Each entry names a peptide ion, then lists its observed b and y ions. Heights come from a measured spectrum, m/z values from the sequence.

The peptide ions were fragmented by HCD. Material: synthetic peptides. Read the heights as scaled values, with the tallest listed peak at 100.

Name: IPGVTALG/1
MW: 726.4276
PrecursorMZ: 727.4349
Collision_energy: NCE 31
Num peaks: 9
189.123 13 y2
211.144 15 b2
268.166 41 b3
361.208 5 y4
367.234 40 b4
468.282 19 b5
539.319 100 b6
614.351 68 y7
652.403 29 b7

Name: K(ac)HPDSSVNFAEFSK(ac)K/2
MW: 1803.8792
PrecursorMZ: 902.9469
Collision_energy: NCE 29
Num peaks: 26
147.113 2 y1
308.172 100 b2
317.218 6 y2
404.250 7 y3
520.251 2 b4
527.751 1 b9^2+
551.319 6 y4
563.270 1 b10^2+
680.361 4 y5
749.365 3 y13^2+
751.398 4 y6
793.384 2 b7
817.894 4 y14^2+
898.467 3 y7
907.427 3 b8
1012.510 4 y8
1054.495 2 b9
1111.578 1 y9
1125.532 2 b10
1198.610 2 y10
1254.575 3 b11
1285.642 4 y11
1400.669 1 y12
1401.643 3 b12
1488.675 2 b13
1497.722 37 y13

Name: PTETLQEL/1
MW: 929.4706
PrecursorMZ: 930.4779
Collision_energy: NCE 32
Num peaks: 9
132.102 11 y1
199.108 30 b2
328.150 60 b3
389.203 10 y3
429.198 100 b4
542.282 38 b5
603.335 3 y5
670.341 32 b6
799.383 20 b7

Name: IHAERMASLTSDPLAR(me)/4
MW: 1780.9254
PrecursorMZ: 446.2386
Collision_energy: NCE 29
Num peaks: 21
189.135 16 y1
235.658 76 y4^2+
251.150 31 b2
260.172 41 y2
293.171 2 y5^2+
299.485 1 b8^3+
322.187 4 b3
369.689 1 b6^2+
373.256 49 y3
405.208 7 b7^2+
448.724 47 b8^2+
470.309 100 y4
505.266 18 b9^2+
555.790 10 b10^2+
585.336 8 y5
588.308 4 y11^2+
656.819 14 b12^2+
672.367 4 y6
809.409 5 b7
896.441 15 b8
1009.525 5 b9

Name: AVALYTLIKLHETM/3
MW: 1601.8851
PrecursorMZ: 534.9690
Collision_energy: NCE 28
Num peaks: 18
150.058 3 y1
171.113 38 b2
242.150 9 b3
251.106 6 y2
380.149 2 y3
492.781 2 y8^2+
517.208 5 y4
543.305 7 y9^2+
624.836 28 y10^2+
630.292 3 y5
681.378 18 y11^2+
716.897 100 y12^2+
758.387 9 y6
766.431 4 y13^2+
871.471 10 y7
984.555 5 y8
1085.602 6 y9
1248.666 3 y10